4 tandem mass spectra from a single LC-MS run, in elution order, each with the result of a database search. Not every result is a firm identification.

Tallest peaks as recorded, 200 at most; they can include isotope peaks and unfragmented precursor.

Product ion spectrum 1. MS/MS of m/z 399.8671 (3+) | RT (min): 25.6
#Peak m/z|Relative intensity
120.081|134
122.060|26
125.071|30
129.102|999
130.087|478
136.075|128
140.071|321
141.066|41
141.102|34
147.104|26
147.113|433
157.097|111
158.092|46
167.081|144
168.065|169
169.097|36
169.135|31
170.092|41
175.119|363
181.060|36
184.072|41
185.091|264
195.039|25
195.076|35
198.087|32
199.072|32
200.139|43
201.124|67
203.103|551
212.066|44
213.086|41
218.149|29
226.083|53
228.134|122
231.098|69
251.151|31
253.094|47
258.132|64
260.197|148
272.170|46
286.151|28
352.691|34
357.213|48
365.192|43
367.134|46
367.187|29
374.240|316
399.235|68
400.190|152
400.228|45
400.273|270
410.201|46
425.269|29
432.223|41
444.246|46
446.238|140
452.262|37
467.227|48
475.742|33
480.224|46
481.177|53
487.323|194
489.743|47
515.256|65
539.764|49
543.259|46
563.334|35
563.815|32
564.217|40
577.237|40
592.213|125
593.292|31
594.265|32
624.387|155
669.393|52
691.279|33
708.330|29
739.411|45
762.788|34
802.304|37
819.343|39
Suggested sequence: TENNDHINLK (confidence 98%)
Chemical formula: C49H80N16O19
Mass error: +0.8 ppm
Intensity explained: 46%
Assigned peaks: 147.113 [y1 +K] | 260.197 [y2 +L] | 374.240 [y3 +N] | 487.323 [y4 +I] | 624.387 [y5 +H] | 739.411 [y6 +D] | 231.098 [b2 +TE] | 129.102 [y1-H2O] | 130.087 [y1-NH3] | 357.213 [y3-NH3] | 475.742 [y8-NH3++] | 539.764 [y9-H2O++] | 213.086 [b2-H2O] | 203.103 [a2] | 365.192 [int. HIN] | 367.134 [int. NDH] | 480.224 [int. NDHI] | 481.177 [int. NNDH]

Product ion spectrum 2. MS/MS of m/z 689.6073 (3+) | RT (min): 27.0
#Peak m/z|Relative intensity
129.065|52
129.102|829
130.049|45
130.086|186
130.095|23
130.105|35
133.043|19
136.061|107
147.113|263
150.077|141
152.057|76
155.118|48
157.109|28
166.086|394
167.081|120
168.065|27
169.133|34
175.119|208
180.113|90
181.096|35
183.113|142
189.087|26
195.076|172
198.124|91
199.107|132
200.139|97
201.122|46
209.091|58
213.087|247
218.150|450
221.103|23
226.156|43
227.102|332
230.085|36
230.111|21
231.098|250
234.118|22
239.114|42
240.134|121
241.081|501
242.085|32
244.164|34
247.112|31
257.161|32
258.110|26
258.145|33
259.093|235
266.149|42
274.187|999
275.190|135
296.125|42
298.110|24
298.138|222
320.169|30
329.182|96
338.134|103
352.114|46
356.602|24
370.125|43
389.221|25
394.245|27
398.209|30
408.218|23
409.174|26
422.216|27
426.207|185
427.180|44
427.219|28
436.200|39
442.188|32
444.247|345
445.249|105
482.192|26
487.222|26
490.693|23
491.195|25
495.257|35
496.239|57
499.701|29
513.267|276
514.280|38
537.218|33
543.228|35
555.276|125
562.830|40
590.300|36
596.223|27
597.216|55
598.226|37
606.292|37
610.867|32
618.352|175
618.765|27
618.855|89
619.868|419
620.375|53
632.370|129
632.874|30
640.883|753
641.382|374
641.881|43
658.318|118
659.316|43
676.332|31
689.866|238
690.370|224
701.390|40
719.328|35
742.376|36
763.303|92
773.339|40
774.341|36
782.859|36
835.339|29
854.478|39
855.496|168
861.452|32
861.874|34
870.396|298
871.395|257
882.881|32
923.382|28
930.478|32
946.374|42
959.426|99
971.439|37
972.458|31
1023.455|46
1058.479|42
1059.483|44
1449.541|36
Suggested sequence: unknown

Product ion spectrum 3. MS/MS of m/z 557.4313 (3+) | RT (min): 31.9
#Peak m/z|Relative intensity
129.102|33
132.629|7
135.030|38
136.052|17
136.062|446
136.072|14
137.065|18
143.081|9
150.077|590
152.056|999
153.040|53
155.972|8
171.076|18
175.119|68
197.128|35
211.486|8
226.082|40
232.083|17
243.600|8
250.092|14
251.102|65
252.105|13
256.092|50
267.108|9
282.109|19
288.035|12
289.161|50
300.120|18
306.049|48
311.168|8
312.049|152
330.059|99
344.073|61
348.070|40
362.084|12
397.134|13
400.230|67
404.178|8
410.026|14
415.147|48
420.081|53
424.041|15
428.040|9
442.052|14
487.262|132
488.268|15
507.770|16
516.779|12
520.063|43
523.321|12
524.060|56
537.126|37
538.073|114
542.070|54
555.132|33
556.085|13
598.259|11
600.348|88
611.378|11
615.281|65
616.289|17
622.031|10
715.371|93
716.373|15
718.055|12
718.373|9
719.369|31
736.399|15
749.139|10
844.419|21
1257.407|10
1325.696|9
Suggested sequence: none found

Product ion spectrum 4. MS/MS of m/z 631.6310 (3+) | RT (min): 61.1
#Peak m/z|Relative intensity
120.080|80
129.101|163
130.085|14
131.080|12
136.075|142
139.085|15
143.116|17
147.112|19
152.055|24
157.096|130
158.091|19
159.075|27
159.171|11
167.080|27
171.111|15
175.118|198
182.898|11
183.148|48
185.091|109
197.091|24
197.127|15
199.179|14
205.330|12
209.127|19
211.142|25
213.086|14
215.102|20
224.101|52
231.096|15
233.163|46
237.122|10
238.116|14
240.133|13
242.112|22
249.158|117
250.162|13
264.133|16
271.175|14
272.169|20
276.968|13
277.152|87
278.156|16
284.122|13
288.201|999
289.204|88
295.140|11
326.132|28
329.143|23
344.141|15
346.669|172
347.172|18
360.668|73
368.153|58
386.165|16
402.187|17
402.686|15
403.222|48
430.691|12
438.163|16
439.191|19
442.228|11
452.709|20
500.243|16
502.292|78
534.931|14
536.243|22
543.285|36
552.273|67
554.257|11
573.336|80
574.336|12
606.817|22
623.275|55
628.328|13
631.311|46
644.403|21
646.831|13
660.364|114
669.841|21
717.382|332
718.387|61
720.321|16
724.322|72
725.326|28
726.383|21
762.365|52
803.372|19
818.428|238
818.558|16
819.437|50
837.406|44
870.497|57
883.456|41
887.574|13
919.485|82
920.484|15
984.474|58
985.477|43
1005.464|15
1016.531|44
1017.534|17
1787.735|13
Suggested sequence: no confident match

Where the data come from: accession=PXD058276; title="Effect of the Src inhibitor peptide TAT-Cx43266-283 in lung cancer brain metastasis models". The specimen is from Mus musculus. Proteolytic enzyme: trypsin. MS used: Q Exactive.